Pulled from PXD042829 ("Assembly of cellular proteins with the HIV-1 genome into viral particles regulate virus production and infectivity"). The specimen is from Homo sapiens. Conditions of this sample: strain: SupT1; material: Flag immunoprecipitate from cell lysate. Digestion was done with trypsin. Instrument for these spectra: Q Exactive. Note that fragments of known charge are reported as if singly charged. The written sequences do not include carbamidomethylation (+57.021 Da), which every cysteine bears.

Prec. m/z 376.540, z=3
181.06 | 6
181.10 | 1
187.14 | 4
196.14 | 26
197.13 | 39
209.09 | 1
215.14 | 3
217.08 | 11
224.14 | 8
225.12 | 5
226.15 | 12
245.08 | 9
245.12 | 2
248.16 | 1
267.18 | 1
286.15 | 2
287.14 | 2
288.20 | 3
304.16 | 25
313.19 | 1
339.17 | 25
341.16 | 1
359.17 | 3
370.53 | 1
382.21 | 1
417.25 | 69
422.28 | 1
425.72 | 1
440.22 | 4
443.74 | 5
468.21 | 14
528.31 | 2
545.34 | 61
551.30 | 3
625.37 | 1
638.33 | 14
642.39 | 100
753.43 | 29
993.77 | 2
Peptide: QLDEPKLER
P(correct): 0.99
Mods: none
Intensity explained: 76%
Bond coverage: 5 of 8
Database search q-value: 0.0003
Order taken from the database: Q1-L2, D3-E4, E8-R9
Assignments: y2 304.16, y3 417.25, y4 545.34, y5 642.39, y7++ 443.74, y2-H2O 286.15, y2-NH3 287.14, y4-NH3 528.31, y5-NH3 625.37, y6-H2O 753.43, b2-H2O 224.14, b2-NH3 225.12, b3-H2O 339.17, b4-H2O 468.21, prec-H2O+++ 370.53, internal-DE-CO 217.08, internal-PK 226.15, internal-DE 245.08